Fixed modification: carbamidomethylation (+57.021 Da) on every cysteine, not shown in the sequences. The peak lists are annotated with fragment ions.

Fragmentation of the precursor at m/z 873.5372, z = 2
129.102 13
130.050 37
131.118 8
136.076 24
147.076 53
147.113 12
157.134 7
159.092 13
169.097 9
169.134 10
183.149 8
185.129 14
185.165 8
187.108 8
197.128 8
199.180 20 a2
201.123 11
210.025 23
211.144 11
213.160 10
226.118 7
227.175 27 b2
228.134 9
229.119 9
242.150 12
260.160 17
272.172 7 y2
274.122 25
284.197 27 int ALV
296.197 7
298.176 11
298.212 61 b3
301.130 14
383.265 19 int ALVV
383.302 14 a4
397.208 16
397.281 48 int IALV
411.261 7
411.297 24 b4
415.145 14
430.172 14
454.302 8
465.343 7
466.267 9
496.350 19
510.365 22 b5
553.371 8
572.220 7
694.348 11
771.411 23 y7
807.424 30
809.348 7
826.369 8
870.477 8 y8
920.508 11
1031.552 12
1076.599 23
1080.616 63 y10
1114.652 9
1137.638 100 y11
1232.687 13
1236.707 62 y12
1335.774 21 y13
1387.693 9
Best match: LIALVVGPLVSQQVGPR
Certainty: 99%
PTMs: none
Monoisotopic mass: 1745.0563 Da
Explained intensity: 46%
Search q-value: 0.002
Source protein: Peptidase M1 leukotriene A4 hydrolase/aminopeptidase C-terminal domain-containing protein (PLOB_00014538, A0ABN8R7U0)
Measured neutral mass: 1745.060 Da
Termini: one end was not made by the enzyme

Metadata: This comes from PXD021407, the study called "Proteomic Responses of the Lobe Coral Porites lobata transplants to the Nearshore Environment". Sample: Porites lobata. Experimental condition: material: coral fragment; extract: host S9 post-mitochondrial protein fraction, tryptic digest. Proteolytic enzyme: trypsin. Fragmentation: HCD; instrument: Q Exactive.